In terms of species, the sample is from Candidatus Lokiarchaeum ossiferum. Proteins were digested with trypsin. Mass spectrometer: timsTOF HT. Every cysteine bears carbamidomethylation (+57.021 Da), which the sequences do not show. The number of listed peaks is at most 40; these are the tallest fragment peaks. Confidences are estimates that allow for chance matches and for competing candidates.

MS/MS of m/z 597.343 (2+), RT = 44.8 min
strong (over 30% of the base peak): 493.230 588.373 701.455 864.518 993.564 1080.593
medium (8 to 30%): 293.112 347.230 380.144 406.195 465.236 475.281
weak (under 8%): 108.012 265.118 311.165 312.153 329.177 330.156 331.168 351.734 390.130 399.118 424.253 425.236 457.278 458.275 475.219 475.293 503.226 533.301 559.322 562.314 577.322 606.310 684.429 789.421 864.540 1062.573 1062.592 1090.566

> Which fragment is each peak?
mz,ion
347.230,y3 +SLK
475.293,y4 +Q
588.373,y5 +I
701.455,y6 +I
864.518,y7 +Y
993.564,y8 +E
1080.593,y9 +S
493.230,b4
606.310,b5 +I
457.278,y4-H2O
684.429,y6-NH3
424.253,y7-NH3++
1062.592,y9-H2O
312.153,b3-H2O
475.219,b4-H2O
465.236,a4
265.118,internal-EY-CO
293.112,internal-EY
380.144,internal-SEY
406.195,internal-EYI

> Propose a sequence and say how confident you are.
#1 LSEYIIQSLK	0.99

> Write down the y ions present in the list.
y3, y4, y5, y6, y7, y8 and y9.

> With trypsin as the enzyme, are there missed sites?
The peptide contains none.

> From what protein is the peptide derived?
Uncharacterized protein (NEF87_004662, A0ABY6HXX8), residues 287 to 296.